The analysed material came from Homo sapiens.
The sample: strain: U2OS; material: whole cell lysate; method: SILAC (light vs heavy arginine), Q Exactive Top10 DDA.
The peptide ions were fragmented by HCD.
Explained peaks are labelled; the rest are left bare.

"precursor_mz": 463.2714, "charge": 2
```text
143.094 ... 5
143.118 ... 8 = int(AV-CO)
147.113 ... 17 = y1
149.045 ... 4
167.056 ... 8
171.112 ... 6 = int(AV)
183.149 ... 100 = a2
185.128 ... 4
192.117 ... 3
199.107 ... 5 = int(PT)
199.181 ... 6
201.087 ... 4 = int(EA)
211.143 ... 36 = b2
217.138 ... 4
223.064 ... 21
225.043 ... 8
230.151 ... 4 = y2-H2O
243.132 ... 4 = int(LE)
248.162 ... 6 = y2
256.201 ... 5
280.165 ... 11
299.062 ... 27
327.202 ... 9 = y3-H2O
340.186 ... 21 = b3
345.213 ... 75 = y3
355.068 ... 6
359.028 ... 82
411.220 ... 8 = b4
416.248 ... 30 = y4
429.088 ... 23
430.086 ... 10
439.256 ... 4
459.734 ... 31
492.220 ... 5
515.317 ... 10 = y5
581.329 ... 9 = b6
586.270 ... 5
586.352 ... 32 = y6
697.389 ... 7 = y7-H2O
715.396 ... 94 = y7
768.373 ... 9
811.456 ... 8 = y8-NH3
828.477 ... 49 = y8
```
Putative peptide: PLEAVAPTK (confidence 0.99)
Mods: none
Monoisotopic mass: 924.5280 Da
Bonds covered: 8 of 8
Protein's organism: Homo sapiens
Measured neutral mass: 924.528 Da
Order taken from the database: none